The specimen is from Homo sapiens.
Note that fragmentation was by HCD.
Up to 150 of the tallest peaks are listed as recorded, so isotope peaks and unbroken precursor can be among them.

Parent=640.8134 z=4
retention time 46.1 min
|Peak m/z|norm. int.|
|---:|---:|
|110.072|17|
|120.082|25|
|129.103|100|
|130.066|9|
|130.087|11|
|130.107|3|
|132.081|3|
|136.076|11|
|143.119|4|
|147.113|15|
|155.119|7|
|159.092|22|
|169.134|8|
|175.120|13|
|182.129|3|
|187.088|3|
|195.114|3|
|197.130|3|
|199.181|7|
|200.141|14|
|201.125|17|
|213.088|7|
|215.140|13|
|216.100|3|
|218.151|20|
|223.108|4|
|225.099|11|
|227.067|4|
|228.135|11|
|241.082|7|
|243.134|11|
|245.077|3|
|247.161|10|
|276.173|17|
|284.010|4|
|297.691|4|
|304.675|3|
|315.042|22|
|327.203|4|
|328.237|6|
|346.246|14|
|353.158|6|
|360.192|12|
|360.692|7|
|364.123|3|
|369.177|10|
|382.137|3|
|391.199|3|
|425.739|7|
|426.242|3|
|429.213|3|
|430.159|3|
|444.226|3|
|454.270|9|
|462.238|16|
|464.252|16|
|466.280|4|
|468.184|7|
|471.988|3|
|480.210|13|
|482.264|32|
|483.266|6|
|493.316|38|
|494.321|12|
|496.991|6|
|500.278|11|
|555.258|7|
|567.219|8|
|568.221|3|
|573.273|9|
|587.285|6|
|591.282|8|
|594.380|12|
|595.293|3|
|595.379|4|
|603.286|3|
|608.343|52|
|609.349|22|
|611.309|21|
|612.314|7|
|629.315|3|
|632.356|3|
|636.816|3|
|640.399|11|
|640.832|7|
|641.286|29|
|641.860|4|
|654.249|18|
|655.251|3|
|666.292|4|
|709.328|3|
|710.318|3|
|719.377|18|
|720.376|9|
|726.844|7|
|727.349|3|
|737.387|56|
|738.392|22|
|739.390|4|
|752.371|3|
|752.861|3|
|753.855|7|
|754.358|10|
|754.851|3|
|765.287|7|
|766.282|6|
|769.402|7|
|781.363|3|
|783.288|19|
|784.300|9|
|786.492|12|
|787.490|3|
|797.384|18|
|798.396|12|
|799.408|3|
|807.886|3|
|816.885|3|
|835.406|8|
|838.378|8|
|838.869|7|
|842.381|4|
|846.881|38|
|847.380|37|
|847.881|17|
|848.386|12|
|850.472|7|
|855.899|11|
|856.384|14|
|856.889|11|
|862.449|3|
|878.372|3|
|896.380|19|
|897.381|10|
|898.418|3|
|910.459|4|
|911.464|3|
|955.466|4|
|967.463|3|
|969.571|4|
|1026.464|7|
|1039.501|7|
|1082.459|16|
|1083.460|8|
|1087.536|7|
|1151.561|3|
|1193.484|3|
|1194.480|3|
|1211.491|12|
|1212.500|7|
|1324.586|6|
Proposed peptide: EEKIEWLESHQDADIEDFKAK (prob. 0.99)
PTMs: none
Monoisotopic mass: 2559.2129 Da
Protein's organism: Homo sapiens
Observed mass: 2559.224 Da
Order not fixed by the main ion series: E1-K3, W6-L7, E8-Q11, D12-D14
Peak annotations: 147.113 [y1 +K] | 218.151 [y2 +A] | 346.246 [y3 +K] | 493.316 [y4 +F] | 247.161 [y4²⁺] | 608.343 [y5 +D] | 304.675 [y5²⁺] | 737.387 [y6 +E] | 850.472 [y7 +I] | 425.739 [y7²⁺] | 1151.561 [y10 +DAD] | 816.885 [y14²⁺] | 1087.536 [y18²⁺] | 500.278 [b4] | 629.315 [b5 +E] | 129.103 [y1-H2O] | 130.087 [y1-NH3] | 200.141 [y2-H2O] | 201.125 [y2-NH3] | 328.237 [y3-H2O] | 719.377 [y6-H2O] | 360.192 [y6-H2O²⁺] | 241.082 [b2-H2O] | 369.177 [b3-H2O] | 482.264 [b4-H2O] | 611.309 [b5-H2O] | 797.384 [b6-H2O] | 753.855 [b12-H2O²⁺] | 846.881 [b14-H2O²⁺] | 215.140 [internal IE-CO] | 225.099 [internal SH] | 227.067 [internal ED-H2O] | 243.134 [internal IE] | 245.077 [internal ED] | 276.173 [internal FK] | 353.158 [internal SHQ] | 391.199 [internal DFK] | 429.213 [internal IEW] | 430.159 [internal QDAD] | 462.238 [internal DFKA] | 468.184 [internal SHQD] | 110.072 [H immonium] | 120.082 [F immonium] | 159.092 [W immonium] | 130.107 [y1-H2O isotope] | 360.692 [y6-H2O²⁺ isotope] | 426.242 [y7²⁺ isotope] | 483.266 [b4-H2O isotope] | 494.321 [y4 isotope] | 609.349 [y5 isotope] | 612.314 [b5-H2O isotope] | 720.376 [y6-H2O isotope] | 738.392 [y6 isotope] | 739.390 [y6 2nd isotope] | 754.358 [b12-H2O²⁺ isotope] | 847.380 [b14-H2O²⁺ isotope] | 847.881 [b14-H2O²⁺ 2nd isotope] | 848.386 [b14-H2O²⁺ 3rd isotope]